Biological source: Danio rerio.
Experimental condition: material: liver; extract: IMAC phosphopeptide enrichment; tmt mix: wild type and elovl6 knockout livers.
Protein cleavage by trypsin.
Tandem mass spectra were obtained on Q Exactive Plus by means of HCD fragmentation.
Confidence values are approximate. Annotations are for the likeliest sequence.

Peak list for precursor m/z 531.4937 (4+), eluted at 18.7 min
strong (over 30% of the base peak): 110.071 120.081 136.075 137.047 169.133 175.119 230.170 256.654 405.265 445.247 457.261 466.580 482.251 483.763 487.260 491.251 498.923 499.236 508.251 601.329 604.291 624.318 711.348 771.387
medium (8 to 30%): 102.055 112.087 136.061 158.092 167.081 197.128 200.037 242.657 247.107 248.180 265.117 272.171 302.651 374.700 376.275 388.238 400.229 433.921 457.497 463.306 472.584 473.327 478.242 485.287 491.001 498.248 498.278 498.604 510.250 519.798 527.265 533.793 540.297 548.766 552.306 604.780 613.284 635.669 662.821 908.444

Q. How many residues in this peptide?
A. 16 residues in total.

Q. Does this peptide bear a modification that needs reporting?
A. Yes, it is modified: a TMT 6/10/11-plex tag on the N-terminus, phosphorylation on S3 and oxidation on M4.

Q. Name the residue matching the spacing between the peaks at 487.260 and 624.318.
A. The match is histidine (H): gap 137.058, residue mass 137.059.

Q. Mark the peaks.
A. 175.12 -> y1, 400.23 -> y3, 487.26 -> y4, 624.32 -> y5, 771.39 -> y6, 908.44 -> y7, 548.77 -> y9^2, 613.28 -> y10^2, 662.82 -> y11^2, 711.35 -> y12^2, 388.24 -> b2, 158.09 -> y1-NH3, 604.78 -> y10-NH3^2, 457.26 -> b3-H3PO4, 604.29 -> b4-H3PO4, 102.06 -> imm E, 110.07 -> imm H, 112.09 -> imm R-NH3, 120.08 -> imm F, 230.17 -> tag ion

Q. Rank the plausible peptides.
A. [TMT6plex]-SAS[Phospho]M[Oxidation]PVETSHFHSPQR
ID confidence: good, 95%

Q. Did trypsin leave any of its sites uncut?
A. Zero.

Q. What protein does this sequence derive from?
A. Inactive rhomboid protein 1 (rhbdf1, Q6GMF8), residues 49 to 64; number of other genes with the same peptide: 1.

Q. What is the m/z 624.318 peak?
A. Ion: y5. m/z: 624.318. Corresponds to the last 5 residues (HSPQR), charge 1+.